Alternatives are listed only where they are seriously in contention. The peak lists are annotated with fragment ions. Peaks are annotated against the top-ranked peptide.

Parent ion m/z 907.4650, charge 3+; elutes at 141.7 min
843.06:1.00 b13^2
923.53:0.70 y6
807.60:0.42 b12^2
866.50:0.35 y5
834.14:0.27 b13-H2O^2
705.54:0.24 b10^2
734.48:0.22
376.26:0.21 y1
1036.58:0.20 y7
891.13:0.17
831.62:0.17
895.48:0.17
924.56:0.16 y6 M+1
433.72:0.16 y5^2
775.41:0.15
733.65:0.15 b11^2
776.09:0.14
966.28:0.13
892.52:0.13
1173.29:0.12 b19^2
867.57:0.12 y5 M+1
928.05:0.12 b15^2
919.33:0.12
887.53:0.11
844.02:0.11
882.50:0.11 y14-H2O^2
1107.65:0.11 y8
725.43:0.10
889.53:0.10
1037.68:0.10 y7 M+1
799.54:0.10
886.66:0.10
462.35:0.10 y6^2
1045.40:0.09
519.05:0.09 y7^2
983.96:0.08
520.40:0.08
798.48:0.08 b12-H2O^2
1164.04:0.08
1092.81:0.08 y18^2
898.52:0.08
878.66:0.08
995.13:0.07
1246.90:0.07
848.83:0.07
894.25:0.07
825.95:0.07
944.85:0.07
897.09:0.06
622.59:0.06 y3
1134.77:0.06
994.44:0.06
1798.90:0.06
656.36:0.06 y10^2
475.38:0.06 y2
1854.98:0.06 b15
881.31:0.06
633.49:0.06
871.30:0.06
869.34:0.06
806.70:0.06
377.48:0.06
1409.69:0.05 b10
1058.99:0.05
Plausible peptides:
* [TMT6plex]-FC[Carbamidomethyl]VSDTENNLGFALGPM[Oxidation]FVK[TMT6plex] | 0.99
Modifications: a TMT 6/10/11-plex tag on the N-terminus, carbamidomethylation on C2, oxidation on M17 and a TMT 6/10/11-plex tag on K20 | Calculated mass: 2719.3755 Da | Matched intensity: 59% | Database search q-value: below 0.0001 | Protein: Endothelin-converting enzyme 1 (ECE1, P42892) | Location: 434-453 | Observed mass: 2719.373 Da | Order taken from the database: F1-C2, V3-L10, P16-M17

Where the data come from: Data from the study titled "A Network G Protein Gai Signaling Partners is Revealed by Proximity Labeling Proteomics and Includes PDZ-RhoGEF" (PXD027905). Sample from Homo sapiens. Peptides were generated by digestion with trypsin. The measurements used Orbitrap Fusion as the mass spectrometer and CID for fragmentation. The fragment scans are low resolution (about ±0.5 m/z).